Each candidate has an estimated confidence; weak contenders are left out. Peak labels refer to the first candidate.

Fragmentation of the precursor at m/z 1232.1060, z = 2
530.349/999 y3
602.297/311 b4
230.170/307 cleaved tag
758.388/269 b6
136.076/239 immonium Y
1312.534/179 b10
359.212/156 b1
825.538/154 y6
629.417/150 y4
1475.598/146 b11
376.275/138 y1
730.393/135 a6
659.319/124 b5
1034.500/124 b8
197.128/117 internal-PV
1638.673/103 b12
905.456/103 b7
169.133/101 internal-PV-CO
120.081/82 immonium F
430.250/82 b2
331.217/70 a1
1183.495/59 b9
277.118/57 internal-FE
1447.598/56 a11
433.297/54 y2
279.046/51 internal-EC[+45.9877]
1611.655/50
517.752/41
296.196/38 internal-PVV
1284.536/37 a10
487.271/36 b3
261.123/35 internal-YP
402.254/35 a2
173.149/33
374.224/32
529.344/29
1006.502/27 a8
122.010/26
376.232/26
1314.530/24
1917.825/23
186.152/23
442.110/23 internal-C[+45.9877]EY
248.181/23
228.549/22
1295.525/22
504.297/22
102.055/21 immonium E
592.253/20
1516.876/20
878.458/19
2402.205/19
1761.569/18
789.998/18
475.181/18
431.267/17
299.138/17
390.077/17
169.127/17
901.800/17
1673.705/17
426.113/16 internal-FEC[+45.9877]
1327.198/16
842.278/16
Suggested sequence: [+229.1629]-EAGDGVFEC[+45.9877]EYYPVVPGK[+229.1629] (99%)
Modifications: a TMT 6/10/11-plex tag on the N-terminus, methylthio (MMTS) blocking on C9 and a TMT 6/10/11-plex tag on K18
Theoretical neutral mass: 2462.1904 Da
Precursor neutral mass: 2462.197 Da
Stretches of unproven order: P13-V14

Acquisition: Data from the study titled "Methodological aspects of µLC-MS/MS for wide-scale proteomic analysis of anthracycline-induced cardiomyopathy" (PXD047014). Taxonomy: Oryctolagus cuniculus. Experimental condition: strain: New Zealand White; material: left ventricular myocardium; tmt channels: daunorubicin-treated and saline control, 3 animals each. Protease for the digest: trypsin. Peptides were fragmented with HCD and the spectra were recorded on Q Exactive.